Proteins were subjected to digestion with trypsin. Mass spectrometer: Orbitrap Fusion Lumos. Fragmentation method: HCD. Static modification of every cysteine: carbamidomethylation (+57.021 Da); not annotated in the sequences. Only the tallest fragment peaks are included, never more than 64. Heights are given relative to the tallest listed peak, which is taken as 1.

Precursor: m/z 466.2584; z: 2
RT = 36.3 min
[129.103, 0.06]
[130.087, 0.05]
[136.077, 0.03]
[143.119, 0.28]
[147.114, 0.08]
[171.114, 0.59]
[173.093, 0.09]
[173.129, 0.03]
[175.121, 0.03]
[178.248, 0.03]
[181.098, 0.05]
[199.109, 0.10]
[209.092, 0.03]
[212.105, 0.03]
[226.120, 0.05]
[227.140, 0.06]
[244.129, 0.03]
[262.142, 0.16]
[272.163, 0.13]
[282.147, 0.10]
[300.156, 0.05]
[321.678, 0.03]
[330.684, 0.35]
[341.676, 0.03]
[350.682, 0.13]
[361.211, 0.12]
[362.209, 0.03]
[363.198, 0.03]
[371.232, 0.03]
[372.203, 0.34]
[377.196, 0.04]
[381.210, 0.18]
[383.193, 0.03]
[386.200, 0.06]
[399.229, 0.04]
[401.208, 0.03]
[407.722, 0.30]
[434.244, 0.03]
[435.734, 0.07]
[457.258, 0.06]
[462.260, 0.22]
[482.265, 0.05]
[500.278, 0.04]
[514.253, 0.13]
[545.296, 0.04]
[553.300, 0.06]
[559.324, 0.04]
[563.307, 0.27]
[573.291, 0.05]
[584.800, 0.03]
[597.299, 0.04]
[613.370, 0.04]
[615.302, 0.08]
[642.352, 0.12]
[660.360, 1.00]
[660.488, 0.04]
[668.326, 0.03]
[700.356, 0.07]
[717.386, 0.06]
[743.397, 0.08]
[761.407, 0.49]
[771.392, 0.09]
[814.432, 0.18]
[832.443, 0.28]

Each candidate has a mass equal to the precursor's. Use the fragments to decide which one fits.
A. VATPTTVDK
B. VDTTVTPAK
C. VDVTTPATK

A = VATPTTVDK. Matched b and y fragment ions: 12 for A, 2 for B and 2 for C.

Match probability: 99%
Annotation: y1 (147.114); y2 (262.142); y3 (361.211); y4 (462.260); y5 (563.307); y6 (660.360); y6++ (330.684); y7 (761.407); y7++ (381.210); y8 (832.443); b2 (171.114); b3 (272.163); y1-H2O (129.103); y1-NH3 (130.087); y2-H2O (244.129); y5-H2O (545.296); y6-H2O (642.352); y6-H2O++ (321.678); y7-H2O (743.397); y7-H2O++ (372.203); y8-H2O (814.432); y8-H2O++ (407.722); b6-H2O (553.300); a2 (143.119); prec-H2O++ (457.258); internal AT (173.093); internal TP-H2O (181.098); internal TP (199.109); internal TPT-H2O (282.147); internal TPT (300.156); internal PTTV (399.229); internal TPTT (401.208); internal PTTVD (514.253)